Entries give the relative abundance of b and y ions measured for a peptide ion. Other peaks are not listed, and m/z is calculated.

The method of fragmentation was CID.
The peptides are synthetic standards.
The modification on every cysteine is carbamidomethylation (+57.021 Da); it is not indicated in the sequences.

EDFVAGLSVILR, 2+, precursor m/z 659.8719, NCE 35
245.0768 40 b2
288.2030 170 y2
392.1452 220 b3
401.2871 280 y3
464.3029 30 y9++
491.2137 220 b4
500.3555 240 y4
537.8372 70 y10++
562.2507 350 b5
587.3875 769 y5
619.2722 80 b6
700.4716 160 y6
732.3563 300 b7
757.4930 999 y7
819.3883 100 b8
828.5302 979 y8
918.4567 50 b9
927.5986 170 y9
1031.5408 100 b10
1074.6670 60 y10
1144.6249 60 b11

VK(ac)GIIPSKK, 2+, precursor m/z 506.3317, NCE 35
270.1812 290 b2
327.2027 90 b3
343.2340 10 y6++
362.2398 10 y3
369.2314 10 b7++
440.2867 140 b4
456.7975 320 y8++
459.2926 370 y4
553.3708 150 b5
572.3766 160 y5
685.4607 60 y6
737.4556 20 b7
742.4822 999 y7
865.5505 80 b8
912.5877 20 y8

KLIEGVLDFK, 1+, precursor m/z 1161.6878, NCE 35
355.2704 20 b3
409.2082 20 y3
484.3130 60 b4
522.2922 60 y4
541.3344 10 b5
621.3607 20 y5
640.4028 190 b6
678.3821 280 y6
753.4869 260 b7
807.4247 110 y7
868.5139 999 b8
920.5088 110 y8
1015.5823 470 b9
1033.5928 340 y9

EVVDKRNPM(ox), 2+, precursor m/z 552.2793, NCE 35
166.0532 80 y1
229.1183 240 b2
263.1060 120 y2
328.1867 80 b3
331.1761 759 y5++
377.1489 80 y3
388.6896 879 y6++
438.2238 799 y7++
443.2137 320 b4
469.7563 160 b8++
487.7580 320 y8++
533.2501 280 y4
661.3450 999 y5
727.4097 120 b6
776.3719 360 y6
841.4526 120 b7
875.4404 160 y7
938.5054 80 b8

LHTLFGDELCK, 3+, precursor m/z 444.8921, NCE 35
147.1128 157 y1
233.1446 39 b4++
251.1503 59 b2
275.1387 137 y4++
307.1435 431 y2
332.6522 372 y5++
335.1896 215 b6++
352.1979 196 b3
361.1629 646 y6++
392.7030 568 b7++
420.2275 999 y3
434.6971 235 y7++
457.2243 372 b8++
465.2820 255 b4
491.2391 59 y8++
513.7664 118 b9++
541.7630 98 y9++
549.2701 490 y4
593.7817 568 b10++
610.2924 157 y10++
612.3504 509 b5
664.2971 157 y5
669.3719 215 b6
721.3185 392 y6
784.3988 118 b7
913.4414 20 b8

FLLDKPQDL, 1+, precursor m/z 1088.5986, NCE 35
374.2438 50 b3
472.2402 120 y4
489.2708 240 b4
600.3351 210 y5
617.3657 190 b5
714.4185 40 b6
715.3621 150 y6
828.4462 310 y7
842.4771 100 b7
941.5302 30 y8
957.5040 999 b8

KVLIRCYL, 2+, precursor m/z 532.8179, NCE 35
228.1707 100 b2
295.1652 10 y2
305.7236 30 b5++
341.2547 80 b3
362.6942 10 y5++
385.7389 70 b6++
419.2362 30 y6++
454.3388 190 b4
455.1959 200 y3
467.2706 20 b7++
468.7704 40 y7++
610.4399 50 b5
611.2970 180 y4
724.3810 330 y5
837.4651 999 y6
936.5335 509 y7

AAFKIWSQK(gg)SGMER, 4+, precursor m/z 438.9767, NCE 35
143.0815 30 b2
392.2171 10 b9+++
411.2003 50 y6++
421.2278 30 b10+++
466.7531 20 b8++
475.2296 10 y7++
488.5856 30 y11+++
492.2235 30 y4
518.7457 60 y8++
531.3289 70 b5
537.6085 999 y12+++
561.2875 200 y13+++
579.2555 20 y5
611.7853 20 y9++
668.3273 30 y10++

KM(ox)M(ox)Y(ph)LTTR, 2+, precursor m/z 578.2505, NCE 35
175.1190 130 y1
245.6528 10 y4++
276.1666 100 y2
333.6050 20 b4++
377.2143 170 y3
423.1730 10 b3
440.6709 30 b6++
490.2984 100 y4
491.1947 70 b7++
514.2031 999 y7++
666.2027 40 b4
733.3280 100 y5
779.2867 60 b5
880.3634 200 y6
981.3821 140 b7
1027.3988 240 y7

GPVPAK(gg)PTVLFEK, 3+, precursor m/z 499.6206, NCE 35
155.0815 60 b2
254.1499 150 b3
332.6925 80 b6++
351.2027 10 b4
417.2420 170 y7++
422.2398 30 b5
423.2238 40 y3
431.7427 20 b8++
481.2769 60 b9++
536.3079 50 y4
537.8190 20 b10++
538.3110 40 y8++
622.3559 999 y10++
635.3763 30 y5
664.3777 80 b6
671.8901 70 y11++
736.4240 20 y6
833.4767 90 y7

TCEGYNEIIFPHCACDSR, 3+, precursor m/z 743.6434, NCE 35
262.1510 260 y2
269.1079 20 y4++
377.1779 20 y3
384.6418 20 y6++
391.1282 60 b3
448.1497 20 b4
453.1713 130 y7++
501.6976 130 y8++
537.2086 20 y4
575.2319 340 y9++
608.2457 60 y5
611.2130 110 b5
631.7739 150 y10++
688.3159 150 y11++
725.2559 529 b6
731.3270 60 b12++
752.8372 10 y12++
768.2763 40 y6
809.8587 320 y13++
811.3423 30 b13++
846.8609 20 b14++
854.2985 50 b7
891.3903 90 y14++
905.3353 40 y7
919.9011 639 y15++
967.3826 70 b8
984.4224 999 y16++
1002.3880 160 y8
1064.4377 30 y17++
1080.4667 120 b9
1149.4564 90 y9
1227.5350 50 b10
1262.5405 30 y10

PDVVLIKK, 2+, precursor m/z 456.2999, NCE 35
147.1128 150 y1
213.0870 919 b2
275.2078 170 y2
312.1554 539 b3
350.2600 70 y6++
383.2471 160 b7++
388.2918 200 y3
407.7735 60 y7++
411.2238 230 b4
501.3759 460 y4
524.3079 420 b5
600.4443 659 y5
637.3920 360 b6
699.5127 999 y6
765.4869 140 b7
814.5397 380 y7

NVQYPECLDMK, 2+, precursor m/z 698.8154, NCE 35
214.1186 33 b2
278.1533 67 y2
342.1772 233 b3
393.1802 33 y3
446.6988 67 y7++
505.2405 366 b4
506.2643 67 y4
592.2598 533 y9++
641.7939 67 y10++
666.2949 67 y5
892.3903 999 y7
1055.4536 633 y8
1119.4775 67 b9
1183.5122 333 y9